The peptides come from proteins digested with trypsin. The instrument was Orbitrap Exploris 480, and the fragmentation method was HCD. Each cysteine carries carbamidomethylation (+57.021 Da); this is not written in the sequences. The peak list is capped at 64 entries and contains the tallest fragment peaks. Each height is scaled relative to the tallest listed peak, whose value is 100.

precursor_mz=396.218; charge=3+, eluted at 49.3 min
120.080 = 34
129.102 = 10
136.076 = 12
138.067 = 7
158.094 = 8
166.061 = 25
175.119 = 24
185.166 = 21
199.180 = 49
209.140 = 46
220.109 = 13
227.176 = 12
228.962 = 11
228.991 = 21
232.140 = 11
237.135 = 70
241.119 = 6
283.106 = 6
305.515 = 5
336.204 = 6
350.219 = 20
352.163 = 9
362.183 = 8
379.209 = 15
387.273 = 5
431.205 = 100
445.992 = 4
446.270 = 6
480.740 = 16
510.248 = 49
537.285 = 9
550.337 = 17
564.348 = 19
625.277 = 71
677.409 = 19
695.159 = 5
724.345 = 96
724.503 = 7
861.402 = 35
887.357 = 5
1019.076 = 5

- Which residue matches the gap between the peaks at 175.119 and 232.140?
  gap=57.021; residue=glycine (G); residue mass=57.021

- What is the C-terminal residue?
  Arginine, symbol R.

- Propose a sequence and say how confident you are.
  LLVHVDMFGR
Estimated confidence: confident, 99%

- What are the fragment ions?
  y1+	175.119
y2+	232.140
y3+	379.209
y4+	510.248
y5+	625.277
y6+	724.345
y7+	861.402
y7++	431.205
y8++	480.740
y9++	537.285
b2+	227.176
y1-NH3+	158.094
y3-NH3+	362.183
a2+	199.180
internal VH-CO	209.140
internal VH	237.135
internal VHV	336.204
internal LVH	350.219
internal HVD	352.163
immonium F	120.080

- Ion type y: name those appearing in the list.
  y1, y2, y3, y4, y5, y6, y7, y8 and y9.

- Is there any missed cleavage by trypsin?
  No, none.